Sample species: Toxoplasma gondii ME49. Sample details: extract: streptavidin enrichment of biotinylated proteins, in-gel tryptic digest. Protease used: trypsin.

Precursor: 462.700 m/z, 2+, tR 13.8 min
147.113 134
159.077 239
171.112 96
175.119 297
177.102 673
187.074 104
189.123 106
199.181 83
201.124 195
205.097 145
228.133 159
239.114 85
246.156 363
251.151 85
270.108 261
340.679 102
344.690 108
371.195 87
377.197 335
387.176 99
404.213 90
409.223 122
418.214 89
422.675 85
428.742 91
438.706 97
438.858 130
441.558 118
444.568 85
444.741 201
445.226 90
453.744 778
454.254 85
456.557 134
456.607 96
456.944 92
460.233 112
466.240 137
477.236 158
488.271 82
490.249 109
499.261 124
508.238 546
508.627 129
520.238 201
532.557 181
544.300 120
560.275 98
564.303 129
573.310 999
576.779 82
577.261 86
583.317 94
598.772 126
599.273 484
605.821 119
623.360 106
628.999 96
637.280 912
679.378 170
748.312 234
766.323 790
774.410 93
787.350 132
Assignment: GTEEMMAR
Est. probability: 99%
Competing matches: none
Modified residues: none
Explained intensity: 31%
Backbone bonds with an ion: 6 of 7
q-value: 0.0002
From protein: Signal peptidase (TGME49_214090, S8EZH5)
Position in protein: 1133-1140
Measured neutral mass: 923.385 Da
Stretches of unproven order: G1-T2
Fragment assignments:
y(5)	637.280
y(6)	766.323
y(4)	508.238
y(2)	246.156
y(3)	377.197
y(1)	175.119
b(3)-H2O	270.108
b(2)	159.077
y(6)-H2O	748.312